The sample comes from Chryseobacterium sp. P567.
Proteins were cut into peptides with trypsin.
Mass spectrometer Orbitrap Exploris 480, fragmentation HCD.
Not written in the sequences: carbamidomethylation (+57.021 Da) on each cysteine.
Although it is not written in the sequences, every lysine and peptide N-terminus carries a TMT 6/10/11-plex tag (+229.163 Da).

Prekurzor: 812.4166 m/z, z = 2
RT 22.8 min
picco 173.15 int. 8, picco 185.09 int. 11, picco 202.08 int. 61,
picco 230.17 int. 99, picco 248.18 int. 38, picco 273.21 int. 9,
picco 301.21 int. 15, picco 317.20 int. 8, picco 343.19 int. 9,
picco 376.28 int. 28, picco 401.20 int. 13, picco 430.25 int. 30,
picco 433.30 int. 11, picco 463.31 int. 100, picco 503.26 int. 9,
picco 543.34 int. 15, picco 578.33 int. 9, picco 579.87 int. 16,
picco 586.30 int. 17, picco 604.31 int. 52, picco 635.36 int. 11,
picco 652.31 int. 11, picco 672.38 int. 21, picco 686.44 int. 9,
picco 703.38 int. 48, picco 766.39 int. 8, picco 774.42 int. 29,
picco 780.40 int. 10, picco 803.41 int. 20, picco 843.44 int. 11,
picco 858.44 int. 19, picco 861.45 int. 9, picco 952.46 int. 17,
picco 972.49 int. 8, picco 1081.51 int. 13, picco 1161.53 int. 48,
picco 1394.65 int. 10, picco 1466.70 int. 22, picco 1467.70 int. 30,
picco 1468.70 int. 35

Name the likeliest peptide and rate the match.
1. AEIEGEMGDSK	99%

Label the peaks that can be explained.
m/z 376.28: y1
m/z 463.31: y2
m/z 578.33: y3
m/z 635.36: y4
m/z 766.39: y5
m/z 952.46: y7
m/z 1081.51: y8
m/z 301.21: b1
m/z 430.25: b2
m/z 543.34: b3
m/z 672.38: b4
m/z 858.44: b6
m/z 1161.53: b9
m/z 273.21: a1
m/z 803.41: precursor-H2O^2+
m/z 230.17: whole tag

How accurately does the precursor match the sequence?
Calc. m/z 812.4186, error -2.5 ppm.

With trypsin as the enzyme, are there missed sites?
None present.

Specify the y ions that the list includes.
y1, y2, y3, y4, y5, y7 and y8.

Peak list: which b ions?
b1, b2, b3, b4, b6 and b9.